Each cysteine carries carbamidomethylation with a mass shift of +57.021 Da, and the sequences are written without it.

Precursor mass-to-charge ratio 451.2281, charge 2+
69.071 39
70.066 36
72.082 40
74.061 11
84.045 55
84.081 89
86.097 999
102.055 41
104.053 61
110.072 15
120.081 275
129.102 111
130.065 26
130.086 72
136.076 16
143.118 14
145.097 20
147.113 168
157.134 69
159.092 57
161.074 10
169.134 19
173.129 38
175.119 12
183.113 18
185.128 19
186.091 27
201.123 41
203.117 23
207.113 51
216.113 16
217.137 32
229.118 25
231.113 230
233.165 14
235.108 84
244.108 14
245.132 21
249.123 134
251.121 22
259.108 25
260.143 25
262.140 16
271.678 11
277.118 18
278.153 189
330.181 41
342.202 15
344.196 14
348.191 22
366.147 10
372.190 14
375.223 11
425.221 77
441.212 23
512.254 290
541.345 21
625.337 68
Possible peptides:
1) EFISFMK (confidence 0.99)
Molecular formula: C43H64N8O11S | Precursor mass error: +0.1 ppm | Intensity explained: 76% | Bonds covered: 5 of 6 | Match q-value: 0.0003 | Protein match: Niemann-Pick disease, type C1 (npc1, A0A8C4F5D4) | Organism: Dicentrarchus labrax | Measured neutral mass: 900.442 Da
Labelled peaks: 147.113 is y1 | 278.153 is y2 | 425.221 is y3 | 512.254 is y4 | 625.337 is y5 | 277.118 is b2 | 129.102 is y1-18 | 130.086 is y1-17 | 260.143 is y2-18 | 259.108 is b2-18 | 372.190 is b3-18 | 102.055 is a1 | 249.123 is a2 | 173.129 is internal IS-28 | 183.113 is internal IS-18 | 201.123 is internal IS | 207.113 is internal SF-28 | 235.108 is internal SF | 330.181 is internal FIS-18 | 348.191 is internal FIS | 366.147 is internal SFM | 84.045 is imm. E-18 | 84.081 is imm. K-17 | 86.097 is imm. L/I | 104.053 is imm. M | 120.081 is imm. F

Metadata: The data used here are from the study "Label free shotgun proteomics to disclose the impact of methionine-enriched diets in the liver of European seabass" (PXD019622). Source species: Dicentrarchus labrax. Digestion enzyme: trypsin. Note that the instrument was Q Exactive.